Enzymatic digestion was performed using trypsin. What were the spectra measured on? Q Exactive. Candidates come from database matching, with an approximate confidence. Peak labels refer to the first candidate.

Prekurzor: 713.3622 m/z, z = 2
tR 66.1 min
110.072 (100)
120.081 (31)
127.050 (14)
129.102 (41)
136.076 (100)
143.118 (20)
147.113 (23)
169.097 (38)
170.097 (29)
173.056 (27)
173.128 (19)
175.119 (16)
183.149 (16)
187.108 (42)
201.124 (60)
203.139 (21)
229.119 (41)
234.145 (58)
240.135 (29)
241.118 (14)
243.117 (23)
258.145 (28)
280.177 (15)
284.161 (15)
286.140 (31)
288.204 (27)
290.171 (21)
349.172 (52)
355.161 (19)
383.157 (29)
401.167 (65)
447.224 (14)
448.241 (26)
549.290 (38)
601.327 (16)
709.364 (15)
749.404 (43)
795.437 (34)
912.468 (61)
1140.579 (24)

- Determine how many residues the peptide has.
  It contains 13 residues.

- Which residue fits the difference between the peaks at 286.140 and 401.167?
  The difference is 115.027, which corresponds to aspartate (D), residue mass 115.027.

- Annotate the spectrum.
  * 147.113 = y1
* 234.145 = y2
* 349.172 = y3
* 448.241 = y4
* 549.290 = y5
* 749.404 = y7
* 912.468 = y8
* 1140.579 = y10
* 173.056 = b2
* 286.140 = b3
* 401.167 = b4
* 129.102 = y1-H2O
* 383.157 = b4-H2O
* 258.145 = a3
* 173.128 = internal SL-CO
* 201.124 = internal SL
* 229.119 = internal ID
* 136.076 = immonium Y

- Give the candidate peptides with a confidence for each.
  N[Deamidated]GIDIYSLTVDSK (confidence 98%)

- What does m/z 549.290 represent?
  m/z: 549.290 | Ion: y5 | Description: the last 5 residues (TVDSK), charge 1+

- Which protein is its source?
  Inter-alpha-trypsin inhibitor heavy chain 4 (ITIH4, A0A3Q2H3F6), residues 107 to 119.